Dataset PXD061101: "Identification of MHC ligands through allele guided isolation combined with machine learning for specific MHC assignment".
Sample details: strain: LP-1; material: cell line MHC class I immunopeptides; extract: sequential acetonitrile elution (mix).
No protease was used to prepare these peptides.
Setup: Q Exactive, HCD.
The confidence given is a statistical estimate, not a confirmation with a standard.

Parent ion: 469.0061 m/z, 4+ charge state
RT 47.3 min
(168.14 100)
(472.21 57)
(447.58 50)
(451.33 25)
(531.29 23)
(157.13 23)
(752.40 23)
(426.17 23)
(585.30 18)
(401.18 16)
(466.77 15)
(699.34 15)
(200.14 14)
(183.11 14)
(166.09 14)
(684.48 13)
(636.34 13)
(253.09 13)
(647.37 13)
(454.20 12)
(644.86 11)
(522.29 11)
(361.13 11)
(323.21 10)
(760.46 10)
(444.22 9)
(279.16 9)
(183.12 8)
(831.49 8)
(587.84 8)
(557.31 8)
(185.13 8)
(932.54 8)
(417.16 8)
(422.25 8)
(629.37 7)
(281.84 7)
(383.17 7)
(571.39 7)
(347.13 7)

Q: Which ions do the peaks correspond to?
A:
647.37  y6
760.46  y7
831.49  y8
932.54  y9
466.77  y9^2
531.29  y10^2
587.84  y11^2
644.86  y12^2
401.18  b3
472.21  b4
585.30  b5
699.34  b6
522.29  y10-H2O^2
636.34  y12-NH3^2
383.17  b3-H2O
454.20  b4-H2O
444.22  a4
557.31  a5

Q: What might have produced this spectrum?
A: ERDALNIETAIKTKGVD
Match confidence: 99%

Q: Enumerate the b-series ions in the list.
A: b3, b4, b5 and b6.

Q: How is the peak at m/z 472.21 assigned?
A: The ion b4 gives the peak at m/z 472.21; it corresponds to the first 4 residues (ERDA), charge 1+.

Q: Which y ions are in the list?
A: y6, y7, y8, y9, y10, y11 and y12.